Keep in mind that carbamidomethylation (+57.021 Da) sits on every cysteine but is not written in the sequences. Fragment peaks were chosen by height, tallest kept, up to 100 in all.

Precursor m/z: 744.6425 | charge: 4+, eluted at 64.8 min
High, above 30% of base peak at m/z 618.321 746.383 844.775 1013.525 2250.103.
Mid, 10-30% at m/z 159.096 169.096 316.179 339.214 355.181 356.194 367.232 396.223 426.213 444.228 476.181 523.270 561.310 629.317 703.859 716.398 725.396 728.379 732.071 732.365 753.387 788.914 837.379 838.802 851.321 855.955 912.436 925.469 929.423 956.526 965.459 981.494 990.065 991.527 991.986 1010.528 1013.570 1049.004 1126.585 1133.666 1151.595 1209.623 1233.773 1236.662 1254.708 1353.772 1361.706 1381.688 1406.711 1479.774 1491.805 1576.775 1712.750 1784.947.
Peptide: VSWAPALGPDSALGYHVQLGPLQGGSLER, probability 90%
Mods: none | Elemental formula: C134H207N37O40 | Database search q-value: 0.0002 | Protein: von Willebrand factor A domain-containing protein 1 (Vwa1, Q8R2Z5) | Residues: 323-351 | Taxon: Mus musculus | Neutral mass: 2974.541 Da | Order taken from the database: V1-A4, P5-L7, G8-D10, S11-L13, G14-H16, P21-L22, S26-R29
Peak labels:
169.096  b2-H2O
355.181  b3-H2O
356.194  int. LQGG
426.213  b4-H2O
444.228  b4
523.270  b5-H2O
561.310  y5
618.321  y6
725.396  b7
728.379  y7-H2O
746.383  y7
844.775  y25+++
855.955  y16++
925.469  b18++
956.526  y9
991.527  y19++
1010.528  b20++
1013.525  y10
1209.623  y24-NH3++
1236.662  b25++
1254.708  y12
1353.772  y13

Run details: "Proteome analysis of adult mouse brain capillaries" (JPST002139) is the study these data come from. The sample was prepared from Mus musculus. Proteins were subjected to digestion with trypsin. Measured on TripleTOF 5600.